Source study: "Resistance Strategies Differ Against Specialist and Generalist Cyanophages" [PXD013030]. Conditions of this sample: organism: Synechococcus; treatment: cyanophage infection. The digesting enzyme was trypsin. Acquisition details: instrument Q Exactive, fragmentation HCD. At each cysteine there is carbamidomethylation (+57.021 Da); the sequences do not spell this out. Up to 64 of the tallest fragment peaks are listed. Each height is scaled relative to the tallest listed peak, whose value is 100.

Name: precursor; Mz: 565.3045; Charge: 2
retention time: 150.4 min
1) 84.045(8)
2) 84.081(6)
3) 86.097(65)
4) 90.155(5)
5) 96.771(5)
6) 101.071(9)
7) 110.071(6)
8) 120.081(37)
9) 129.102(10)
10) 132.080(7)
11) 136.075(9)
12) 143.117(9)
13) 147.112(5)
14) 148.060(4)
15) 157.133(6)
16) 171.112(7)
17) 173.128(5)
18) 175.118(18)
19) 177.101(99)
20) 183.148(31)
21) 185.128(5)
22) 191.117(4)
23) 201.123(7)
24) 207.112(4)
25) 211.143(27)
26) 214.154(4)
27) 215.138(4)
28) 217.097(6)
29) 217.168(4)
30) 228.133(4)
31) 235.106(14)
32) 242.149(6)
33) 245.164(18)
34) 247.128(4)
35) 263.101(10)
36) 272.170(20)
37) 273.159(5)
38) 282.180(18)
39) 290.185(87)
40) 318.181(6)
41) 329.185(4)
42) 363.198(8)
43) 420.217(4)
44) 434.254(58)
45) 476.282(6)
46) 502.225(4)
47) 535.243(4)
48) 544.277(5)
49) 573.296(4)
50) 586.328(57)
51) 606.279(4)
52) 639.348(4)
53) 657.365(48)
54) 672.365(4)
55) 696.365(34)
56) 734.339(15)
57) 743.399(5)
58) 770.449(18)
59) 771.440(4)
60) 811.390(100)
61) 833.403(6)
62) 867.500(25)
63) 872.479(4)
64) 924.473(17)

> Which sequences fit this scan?
FDPLAPNSLR
Conf.: high

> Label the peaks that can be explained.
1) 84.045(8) [?]
2) 84.081(6) [?]
3) 86.097(65) [immonium L/I]
4) 90.155(5) [?]
5) 96.771(5) [?]
6) 101.071(9) [?]
7) 110.071(6) [?]
8) 120.081(37) [immonium F]
9) 129.102(10) [?]
10) 132.080(7) [?]
11) 136.075(9) [?]
12) 143.117(9) [?]
13) 147.112(5) [?]
14) 148.060(4) [?]
15) 157.133(6) [?]
16) 171.112(7) [?]
17) 173.128(5) [?]
18) 175.118(18) [y1]
19) 177.101(99) [?]
20) 183.148(31) [?]
21) 185.128(5) [?]
22) 191.117(4) [?]
23) 201.123(7) [?]
24) 207.112(4) [?]
25) 211.143(27) [?]
26) 214.154(4) [?]
27) 215.138(4) [?]
28) 217.097(6) [?]
29) 217.168(4) [?]
30) 228.133(4) [?]
31) 235.106(14) [a2]
32) 242.149(6) [?]
33) 245.164(18) [?]
34) 247.128(4) [?]
35) 263.101(10) [b2]
36) 272.170(20) [?]
37) 273.159(5) [?]
38) 282.180(18) [int. PLA]
39) 290.185(87) [?]
40) 318.181(6) [?]
41) 329.185(4) [y6 2+]
42) 363.198(8) [?]
43) 420.217(4) [?]
44) 434.254(58) [y8 2+]
45) 476.282(6) [?]
46) 502.225(4) [?]
47) 535.243(4) [?]
48) 544.277(5) [b5]
49) 573.296(4) [?]
50) 586.328(57) [y5]
51) 606.279(4) [?]
52) 639.348(4) [y6-H2O]
53) 657.365(48) [y6]
54) 672.365(4) [?]
55) 696.365(34) [?]
56) 734.339(15) [?]
57) 743.399(5) [?]
58) 770.449(18) [y7]
59) 771.440(4) [?]
60) 811.390(100) [?]
61) 833.403(6) [?]
62) 867.500(25) [y8]
63) 872.479(4) [?]
64) 924.473(17) [?]

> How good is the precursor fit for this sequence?
Computed m/z 565.3037, giving +1.5 ppm error.

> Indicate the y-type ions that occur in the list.
y1, y5, y6, y7 and y8.

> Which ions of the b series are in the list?
b2 and b5.